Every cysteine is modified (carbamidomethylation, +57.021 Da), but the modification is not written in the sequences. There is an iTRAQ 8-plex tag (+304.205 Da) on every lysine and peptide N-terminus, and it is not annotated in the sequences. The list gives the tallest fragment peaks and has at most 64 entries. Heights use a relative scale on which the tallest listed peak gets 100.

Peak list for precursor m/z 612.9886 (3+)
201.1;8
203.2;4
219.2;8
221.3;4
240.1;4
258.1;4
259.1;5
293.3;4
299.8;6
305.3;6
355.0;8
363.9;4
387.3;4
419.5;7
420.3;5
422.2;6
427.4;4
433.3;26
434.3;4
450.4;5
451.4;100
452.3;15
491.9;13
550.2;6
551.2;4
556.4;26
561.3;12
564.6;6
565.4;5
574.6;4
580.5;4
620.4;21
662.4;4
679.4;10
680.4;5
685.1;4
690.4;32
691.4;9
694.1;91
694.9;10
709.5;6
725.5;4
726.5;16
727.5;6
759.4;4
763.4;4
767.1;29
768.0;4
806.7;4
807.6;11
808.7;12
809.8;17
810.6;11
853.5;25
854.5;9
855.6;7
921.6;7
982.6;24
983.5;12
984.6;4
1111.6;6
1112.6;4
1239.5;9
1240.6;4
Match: QQEYEEQFK
Chance of being right: 99%
Formula: C68[13C]14H125N19[15N]2O26; Calculated monoisotopic mass: 1835.9515 Da; Precursor mass error: -4.1 ppm; Bond coverage: 8 of 8; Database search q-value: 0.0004; Order not shown by the fragments: none
Peaks accounted for: y1 at 451.4 | y2(2+) at 299.8 | y3 at 726.5 | y3(2+) at 363.9 | y6(2+) at 574.6 | b1 at 433.3 | b2 at 561.3 | b3 at 690.4 | b4 at 853.5 | b4(2+) at 427.4 | b5 at 982.6 | b5(2+) at 491.9 | b6 at 1111.6 | b6(2+) at 556.4 | b7 at 1239.5 | b7(2+) at 620.4 | b8(2+) at 694.1 | y2-H2O at 580.5 | y3-NH3 at 709.5 | a3 at 662.4 | y1 iso1 at 452.3 | b3 iso1 at 691.4 | y3 iso1 at 727.5 | b4 iso1 at 854.5 | b5 iso1 at 983.5 | b6 iso1 at 1112.6 | b7 iso1 at 1240.6

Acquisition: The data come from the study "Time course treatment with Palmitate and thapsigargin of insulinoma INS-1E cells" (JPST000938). Origin (species): Rattus rattus. The sample: material: INS-1E insulinoma cells; strain: INS-1E. Enzymatic digestion was performed using trypsin. Spectra from LTQ Orbitrap Velos, fragmentation method CID. Expect fragment mass errors of up to 0.5 m/z.